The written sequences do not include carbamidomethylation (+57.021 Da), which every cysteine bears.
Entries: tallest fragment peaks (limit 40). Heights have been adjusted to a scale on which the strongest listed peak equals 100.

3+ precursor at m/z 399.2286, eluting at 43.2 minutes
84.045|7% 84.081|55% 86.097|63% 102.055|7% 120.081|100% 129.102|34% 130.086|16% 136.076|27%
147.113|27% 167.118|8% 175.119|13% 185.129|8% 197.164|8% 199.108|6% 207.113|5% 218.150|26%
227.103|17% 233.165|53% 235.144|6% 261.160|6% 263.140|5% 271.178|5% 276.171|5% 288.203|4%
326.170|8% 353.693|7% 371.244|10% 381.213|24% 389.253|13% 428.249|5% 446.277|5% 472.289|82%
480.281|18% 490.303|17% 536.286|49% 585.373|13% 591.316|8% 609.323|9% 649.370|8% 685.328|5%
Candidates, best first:
#1 KFLTPEVYAK - confident
Modified residues: none
Formula: C58H90N12O15
Calculated mass: 1194.6649 Da
Bond coverage: 8 of 9
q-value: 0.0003
Measured neutral mass: 1194.664 Da
Identified fragments: 84.045 = Imm-E-H2O | 84.081 = Imm-K-NH3 | 86.097 = Imm-L/I | 102.055 = Imm-E | 120.081 = Imm-F | 129.102 = y1-H2O | 130.086 = y1-NH3 | 136.076 = Imm-Y | 147.113 = y1 | 199.108 = internal TP | 218.150 = y2 | 227.103 = internal PE | 233.165 = internal FL-CO | 235.144 = internal VY-CO | 261.160 = internal FL | 263.140 = internal VY | 276.171 = b2 | 326.170 = internal PEV | 353.693 = y6++ | 371.244 = b3-H2O | 381.213 = y3 | 389.253 = b3 | 472.289 = b4-H2O | 480.281 = y4 | 490.303 = b4 | 591.316 = y5-H2O | 609.323 = y5

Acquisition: The sample analysed here came from Dreissena polymorpha. Protease for the digest: trypsin. The experiment used Q Exactive HF as its mass spectrometer.